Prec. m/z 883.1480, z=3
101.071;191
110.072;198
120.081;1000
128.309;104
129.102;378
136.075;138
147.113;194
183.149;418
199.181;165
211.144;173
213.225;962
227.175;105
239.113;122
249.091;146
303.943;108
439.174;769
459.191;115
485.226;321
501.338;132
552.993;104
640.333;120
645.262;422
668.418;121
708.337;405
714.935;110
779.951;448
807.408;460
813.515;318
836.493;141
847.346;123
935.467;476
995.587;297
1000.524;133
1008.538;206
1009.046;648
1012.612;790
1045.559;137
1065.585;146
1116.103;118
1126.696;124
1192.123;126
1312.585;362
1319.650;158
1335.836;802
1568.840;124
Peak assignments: [(101.071, "Imm-Q"), (110.072, "Imm-H"), (129.102, "y1-H2O"), (147.113, "y1"), (501.338, "y4"), (668.418, "y12(2+)"), (708.337, "b7"), (807.408, "b8"), (813.515, "y7"), (935.467, "b9"), (995.587, "y9-NH3"), (1012.612, "y9"), (1312.585, "b12"), (1335.836, "y12")]
Best candidate: NLHQSGAVQTM[Oxidation]EPLIQAAQLLQLK
Estimated confidence: good, 90%
Runners-up: none close
Mods: oxidation on M11; Explained intensity: 39%; Neutral mass: 2646.422 Da; Stretches of unproven order: N1-A7, T10-E12, P13-I15, Q16-A17, A18-L20, L21-L23

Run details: Source organism: Mus musculus. Sample conditions: material: brain lysate; extract: RNA pulldown eluate (biotin elution). Cleavage enzyme: trypsin. Which instrument? Q Exactive HF.